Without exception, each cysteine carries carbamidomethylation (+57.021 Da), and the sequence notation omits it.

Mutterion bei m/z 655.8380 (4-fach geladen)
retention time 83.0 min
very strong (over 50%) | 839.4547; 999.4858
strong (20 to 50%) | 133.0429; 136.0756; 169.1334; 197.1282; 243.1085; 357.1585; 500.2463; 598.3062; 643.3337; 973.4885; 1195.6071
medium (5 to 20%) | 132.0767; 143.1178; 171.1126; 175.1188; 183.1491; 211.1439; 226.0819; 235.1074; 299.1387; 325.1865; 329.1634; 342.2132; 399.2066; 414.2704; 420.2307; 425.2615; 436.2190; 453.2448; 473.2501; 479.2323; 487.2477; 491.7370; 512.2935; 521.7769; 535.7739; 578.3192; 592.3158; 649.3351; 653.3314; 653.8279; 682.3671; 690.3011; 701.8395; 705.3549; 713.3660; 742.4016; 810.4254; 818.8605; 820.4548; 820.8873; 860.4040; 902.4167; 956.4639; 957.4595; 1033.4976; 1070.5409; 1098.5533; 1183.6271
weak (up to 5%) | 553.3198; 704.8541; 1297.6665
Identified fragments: 175.1188 y1 +R | 425.2615 y3 +HI | 512.2935 y4 +S | 643.3337 y5 +M | 742.4016 y6 +V | 839.4547 y7 +P | 420.2307 y7²⁺ | 999.4858 y8 +C | 500.2463 y8²⁺ | 1098.5533 y9 +V | 1195.6071 y10 +P | 598.3062 y10²⁺ | 399.2066 y10³⁺ | 171.1126 b2 +LG | 682.3671 b6 | 810.4254 b7 +Q | 973.4885 b8 +Y | 487.2477 b8²⁺ | 1070.5409 b9 +P | 535.7739 b9²⁺ | 1183.6271 b10 +I | 592.3158 b10²⁺ | 1297.6665 b11 +N | 649.3351 b11²⁺ | 713.3660 b12²⁺ +Q | 491.7370 y8-NH3²⁺ | 653.3314 y11-H2O²⁺ | 653.8279 y11-NH3²⁺ | 956.4639 b8-NH3 | 704.8541 b12-NH3²⁺ | 143.1178 a2 | 169.1334 PV-CO internal | 183.1491 PI-CO internal | 197.1282 PV internal | 211.1439 PI internal | 243.1085 NQ internal | 325.1865 PIN internal | 357.1585 PVC internal | 453.2448 PINQ internal | 133.0429 imm(C(cam)) | 136.0756 imm(Y) | 705.3549 b12-NH3²⁺ M+1
Rank 1: LGINFHQYPINQPVCPVMSHIR (99%)
Modified residues: only the fixed ones | Chemical formula: C118H182N34O30S2 | Monoisotopic mass: 2619.3203 Da | Error: +1.0 ppm | Intensity explained: 79% | Cleavages seen: 16 of 21 | Precursor neutral mass: 2619.323 Da | Order not shown by the fragments: L1-G2, I3-H6, H20-I21

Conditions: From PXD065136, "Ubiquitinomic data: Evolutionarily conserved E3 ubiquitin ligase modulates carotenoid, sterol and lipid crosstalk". The sample under study is from Phaffia rhodozyma. Sample details: strain: CBS 6938; material: cells; time: 12 h culture; extract: K-ε-GG ubiquitin remnant peptide enrichment. Digest: trypsin. Setup: Q Exactive HF-X, HCD.